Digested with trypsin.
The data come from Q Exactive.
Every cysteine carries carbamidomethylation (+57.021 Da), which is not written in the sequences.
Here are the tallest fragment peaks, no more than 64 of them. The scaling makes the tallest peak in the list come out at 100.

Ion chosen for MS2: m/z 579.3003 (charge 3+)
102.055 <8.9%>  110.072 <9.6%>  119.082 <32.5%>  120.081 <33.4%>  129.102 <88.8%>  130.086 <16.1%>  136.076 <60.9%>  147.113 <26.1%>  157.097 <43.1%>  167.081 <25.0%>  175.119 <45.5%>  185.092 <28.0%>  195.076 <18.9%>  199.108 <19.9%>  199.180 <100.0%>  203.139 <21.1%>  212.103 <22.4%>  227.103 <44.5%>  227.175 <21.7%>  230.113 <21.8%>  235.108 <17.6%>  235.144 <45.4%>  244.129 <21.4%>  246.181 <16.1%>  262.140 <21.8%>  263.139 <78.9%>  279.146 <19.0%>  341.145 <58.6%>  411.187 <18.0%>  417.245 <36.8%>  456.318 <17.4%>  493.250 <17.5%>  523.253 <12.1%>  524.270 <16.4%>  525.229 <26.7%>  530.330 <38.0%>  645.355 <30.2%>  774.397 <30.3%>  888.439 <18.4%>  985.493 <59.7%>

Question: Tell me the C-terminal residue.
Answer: Arginine, symbol R.

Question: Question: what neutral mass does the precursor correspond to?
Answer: 1734.879 Da = 3 × (m/z − 1.00728).

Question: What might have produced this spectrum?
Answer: IIPSPENPNEDILER (prob. 99%)

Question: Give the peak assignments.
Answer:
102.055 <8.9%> [imm(E)]  110.072 <9.6%> [unassigned]  119.082 <32.5%> [unassigned]  120.081 <33.4%> [unassigned]  129.102 <88.8%> [unassigned]  130.086 <16.1%> [unassigned]  136.076 <60.9%> [unassigned]  147.113 <26.1%> [unassigned]  157.097 <43.1%> [unassigned]  167.081 <25.0%> [unassigned]  175.119 <45.5%> [y1+]  185.092 <28.0%> [unassigned]  195.076 <18.9%> [unassigned]  199.108 <19.9%> [unassigned]  199.180 <100.0%> [a2+]  203.139 <21.1%> [unassigned]  212.103 <22.4%> [unassigned]  227.103 <44.5%> [unassigned]  227.175 <21.7%> [b2+]  230.113 <21.8%> [unassigned]  235.108 <17.6%> [unassigned]  235.144 <45.4%> [unassigned]  244.129 <21.4%> [unassigned]  246.181 <16.1%> [unassigned]  262.140 <21.8%> [unassigned]  263.139 <78.9%> [unassigned]  279.146 <19.0%> [unassigned]  341.145 <58.6%> [internal PEN]  411.187 <18.0%> [internal PSPE]  417.245 <36.8%> [y3+]  456.318 <17.4%> [unassigned]  493.250 <17.5%> [y8++]  523.253 <12.1%> [unassigned]  524.270 <16.4%> [unassigned]  525.229 <26.7%> [internal PSPEN]  530.330 <38.0%> [y4+]  645.355 <30.2%> [y5+]  774.397 <30.3%> [y6+]  888.439 <18.4%> [y7+]  985.493 <59.7%> [y8+]